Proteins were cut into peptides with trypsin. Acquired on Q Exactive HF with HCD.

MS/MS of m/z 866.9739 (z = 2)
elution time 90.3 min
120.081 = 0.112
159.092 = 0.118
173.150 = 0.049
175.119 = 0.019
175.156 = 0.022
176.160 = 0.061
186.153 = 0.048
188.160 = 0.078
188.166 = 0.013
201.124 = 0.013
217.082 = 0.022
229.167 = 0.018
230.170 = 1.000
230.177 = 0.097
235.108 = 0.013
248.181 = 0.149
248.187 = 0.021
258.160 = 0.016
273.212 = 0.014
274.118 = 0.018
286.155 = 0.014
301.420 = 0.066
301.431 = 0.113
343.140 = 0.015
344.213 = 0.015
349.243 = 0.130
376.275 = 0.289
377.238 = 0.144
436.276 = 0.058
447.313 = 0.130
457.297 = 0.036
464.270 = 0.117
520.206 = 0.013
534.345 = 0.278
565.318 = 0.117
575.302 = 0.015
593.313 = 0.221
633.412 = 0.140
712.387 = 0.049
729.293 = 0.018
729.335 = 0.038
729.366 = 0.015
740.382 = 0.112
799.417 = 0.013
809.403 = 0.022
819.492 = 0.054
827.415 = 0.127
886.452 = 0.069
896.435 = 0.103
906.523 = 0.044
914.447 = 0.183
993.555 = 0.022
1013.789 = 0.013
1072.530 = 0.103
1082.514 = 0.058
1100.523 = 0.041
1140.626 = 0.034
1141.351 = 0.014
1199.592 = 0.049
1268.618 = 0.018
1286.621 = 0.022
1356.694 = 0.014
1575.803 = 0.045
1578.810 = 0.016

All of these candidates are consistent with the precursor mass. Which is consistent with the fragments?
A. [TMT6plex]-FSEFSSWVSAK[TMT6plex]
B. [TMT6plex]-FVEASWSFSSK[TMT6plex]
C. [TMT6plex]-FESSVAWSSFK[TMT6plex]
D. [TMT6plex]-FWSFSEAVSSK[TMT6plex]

A ([TMT6plex]-FSEFSSWVSAK[TMT6plex]). b and y ions matched to peaks: 18 for A, 3 for B, 5 for C and 3 for D.

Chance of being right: 99%
Peak labels: 230.170 (intact tag), 376.275 (y_1), 534.345 (y_3), 593.313 (b_3), 914.447 (b_6), 377.238 (b_1), 633.412 (y_4), 349.243 (a_1), 447.313 (y_2), 827.415 (b_5), 159.092 (immonium W), 464.270 (b_2), 565.318 (a_3), 120.081 (immonium F), 740.382 (b_4), 1072.530 (a_7), 896.435 (b_6-H2O), 886.452 (a_6), 1082.514 (b_7-H2O), 436.276 (a_2), 819.492 (y_5), 1199.592 (b_8), 712.387 (a_4), 906.523 (y_6), 1100.523 (b_7), 1140.626 (y_8), 1286.621 (b_9), 217.082 (int SE), 993.555 (y_7), 809.403 (b_5-H2O), 274.118 (int SW), 1268.618 (b_9-H2O), 258.160 (int WV-CO), 575.302 (b_3-H2O), 286.155 (int WV), 1356.694 (y_10), 799.417 (a_5), 235.108 (int FS)